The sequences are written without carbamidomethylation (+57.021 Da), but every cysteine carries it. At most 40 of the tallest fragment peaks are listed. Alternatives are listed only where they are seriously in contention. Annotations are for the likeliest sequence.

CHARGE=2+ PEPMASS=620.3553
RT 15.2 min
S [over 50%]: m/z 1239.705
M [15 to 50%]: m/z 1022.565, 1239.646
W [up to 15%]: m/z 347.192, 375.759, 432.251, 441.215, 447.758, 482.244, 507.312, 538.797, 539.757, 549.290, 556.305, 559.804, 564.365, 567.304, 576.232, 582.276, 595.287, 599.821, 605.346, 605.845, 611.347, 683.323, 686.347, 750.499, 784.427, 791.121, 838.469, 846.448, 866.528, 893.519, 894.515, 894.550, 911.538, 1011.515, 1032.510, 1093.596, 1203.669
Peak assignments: 1239.705 precursor | 1022.565 b(9) | 893.519 b(8) | 611.347 precursor-H2O^2 | 1093.596 b(10) | 556.305 y(10)^2 | 347.192 y(3) | 564.365 b(5)-H2O | 538.797 b(10)-NH3^2
First choice: KLRPSPVDEAK (90%)
Molecular formula: C54H94N16O17
Error: -1.8 ppm
Intensity explained: 50%
Backbone bonds with an ion: 4 of 10
Protein match: Phosphoenolpyruvate carboxylase (ppc, Q8X743)
Neutral mass: 1238.696 Da
Stretches of unproven order: L2-D8

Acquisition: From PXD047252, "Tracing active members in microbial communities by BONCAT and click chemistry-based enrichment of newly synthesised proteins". Species in the dataset: Saccharomyces cerevisiae and Escherichia coli str. K-12 substr. W3110. Experimental condition: extract: newly synthesised protein eluate (amino acid-blocked streptavidin beads). Cleavage enzyme: trypsin. Data were collected on Bruker Daltonics timsTOF series.